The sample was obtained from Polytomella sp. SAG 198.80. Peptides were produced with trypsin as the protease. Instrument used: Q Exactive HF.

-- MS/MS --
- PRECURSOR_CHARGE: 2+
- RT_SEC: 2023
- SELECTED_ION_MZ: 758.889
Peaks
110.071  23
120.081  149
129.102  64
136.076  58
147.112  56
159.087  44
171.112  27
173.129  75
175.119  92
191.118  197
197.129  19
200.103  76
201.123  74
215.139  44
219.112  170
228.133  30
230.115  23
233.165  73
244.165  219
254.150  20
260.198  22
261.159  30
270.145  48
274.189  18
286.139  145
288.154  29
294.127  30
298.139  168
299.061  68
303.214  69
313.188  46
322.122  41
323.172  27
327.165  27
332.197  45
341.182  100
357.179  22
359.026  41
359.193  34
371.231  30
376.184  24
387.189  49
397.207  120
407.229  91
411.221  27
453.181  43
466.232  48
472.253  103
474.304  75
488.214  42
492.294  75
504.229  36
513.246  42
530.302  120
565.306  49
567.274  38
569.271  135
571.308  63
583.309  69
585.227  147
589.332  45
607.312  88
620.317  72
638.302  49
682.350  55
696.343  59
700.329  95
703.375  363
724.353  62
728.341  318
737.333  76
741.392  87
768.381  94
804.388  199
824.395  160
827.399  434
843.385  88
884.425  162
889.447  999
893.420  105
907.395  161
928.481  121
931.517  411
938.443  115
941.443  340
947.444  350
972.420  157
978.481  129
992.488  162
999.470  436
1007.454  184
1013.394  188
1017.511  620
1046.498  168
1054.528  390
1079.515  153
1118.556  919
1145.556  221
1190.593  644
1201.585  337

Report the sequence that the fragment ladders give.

The precursor appears at m/z 758.889 with charge 2+; its neutral mass is 1515.763 Da.

We read the y series from the C-terminus, starting from water plus a proton (19.018):
y1 175.119: +156.101 = R
y2 274.189: +99.070 = V
y4 474.304: +200.115 = maybe L/I + S, or T + V; order not shown
y5 589.332: +115.028 = D
y6 703.375: +114.043 = N
y7 889.447: +186.072 = W
y8 1017.511: +128.064 = Q
y9 1118.556: +101.045 = T
The last y ion falls 398.21 short of MH+, which corresponds to an unresolved gap

From a start of one proton (1.007), the b ions read from the N-terminal end:
b2 171.112: +170.105 = maybe A + V, or G + L/I; order not shown
b3 286.139: +115.027 = D

The complement of y 1118.556 lies 113.08 from b 286.139: L/I

These steps get as far as (170.105 Da)DLTQWND(200.115 Da)VR, leaving the gaps open. L is written for L/I.

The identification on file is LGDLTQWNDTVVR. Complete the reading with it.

170.105: LG, 170.106 by calculation
200.115: TV, 200.116 by calculation
Calculated mass 1515.768 Da; observed 1515.763 Da.

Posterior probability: 99%
Annotated peaks:
- y7, 889.447
- y9, 1118.556
- y8, 1017.511
- y6, 703.375
- b3, 286.139
- y1, 175.119
- y10-H2O(2+), 607.312
- y4, 474.304
- internal-GDLT, 387.189
- y5, 589.332
- b2, 171.112
- y2, 274.189